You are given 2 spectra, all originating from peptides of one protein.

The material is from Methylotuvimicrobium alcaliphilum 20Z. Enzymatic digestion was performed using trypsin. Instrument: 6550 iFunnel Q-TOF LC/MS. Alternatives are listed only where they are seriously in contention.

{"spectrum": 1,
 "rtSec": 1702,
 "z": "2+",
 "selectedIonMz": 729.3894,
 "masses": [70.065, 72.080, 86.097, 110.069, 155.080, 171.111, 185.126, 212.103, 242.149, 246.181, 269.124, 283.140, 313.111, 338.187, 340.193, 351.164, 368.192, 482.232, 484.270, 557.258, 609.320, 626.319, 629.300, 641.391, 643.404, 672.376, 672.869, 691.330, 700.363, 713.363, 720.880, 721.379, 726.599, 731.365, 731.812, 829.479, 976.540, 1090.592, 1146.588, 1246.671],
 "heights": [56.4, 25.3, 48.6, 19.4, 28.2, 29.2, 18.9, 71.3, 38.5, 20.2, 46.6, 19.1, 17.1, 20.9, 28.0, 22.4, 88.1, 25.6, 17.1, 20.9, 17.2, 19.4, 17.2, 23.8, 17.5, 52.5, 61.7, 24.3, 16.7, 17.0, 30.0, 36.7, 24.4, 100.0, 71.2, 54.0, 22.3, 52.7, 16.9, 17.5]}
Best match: NPGVNFTSPGAGIVK (prob. 99%)
Fragment assignments: 70.065 immonium P, 72.080 immonium V, 86.097 immonium L/I, 155.080 int PG, 171.111 int GI, 212.103 b2, 242.149 int AGI, 246.181 y2, 269.124 b3, 283.140 int PGAG, 351.164 b4-NH3, 368.192 b4, 482.232 b5, 629.300 b6, 641.391 y7, 672.376 y14++, 720.880 prec-NH3++, 721.379 prec-NH3++ iso1, 829.479 y9, 976.540 y10, 1090.592 y11, 1246.671 y13

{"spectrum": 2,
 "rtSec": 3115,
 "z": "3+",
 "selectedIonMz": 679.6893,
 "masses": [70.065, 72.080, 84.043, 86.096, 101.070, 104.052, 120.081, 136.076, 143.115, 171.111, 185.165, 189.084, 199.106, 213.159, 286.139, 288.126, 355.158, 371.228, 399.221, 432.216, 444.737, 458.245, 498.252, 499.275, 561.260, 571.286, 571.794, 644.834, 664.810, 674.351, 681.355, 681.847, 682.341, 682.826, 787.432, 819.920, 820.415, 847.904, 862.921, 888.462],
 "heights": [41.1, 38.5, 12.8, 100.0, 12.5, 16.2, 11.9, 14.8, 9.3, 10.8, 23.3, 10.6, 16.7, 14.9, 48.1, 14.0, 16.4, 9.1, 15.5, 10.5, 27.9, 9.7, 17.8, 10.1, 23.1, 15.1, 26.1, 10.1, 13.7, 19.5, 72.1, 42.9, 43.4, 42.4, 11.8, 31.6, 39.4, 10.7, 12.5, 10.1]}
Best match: GLDLPITGEPEQIIENGNK (prob. 99%)
Fragment assignments: 70.065 immonium P, 84.043 immonium E-H2O, 86.096 immonium L/I, 101.070 immonium Q, 143.115 a2, 171.111 b2, 286.139 b3, 355.158 int PEQ, 371.228 a4, 399.221 b4, 432.216 y4, 458.245 y8++, 498.252 int PITGE, 561.260 y5, 571.286 y10++, 674.351 y6, 787.432 y7, 819.920 y15++, 820.415 y15++ iso1

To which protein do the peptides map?
Na(+)-translocating NADH-quinone reductase subunit A (nqrA, G4STG3).

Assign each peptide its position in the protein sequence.
GLDLPITGEPEQIIENGNK (8-26), NPGVNFTSPGAGIVK (64-78).

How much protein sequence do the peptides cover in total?
Covered: 34 of 450 residues = 8%.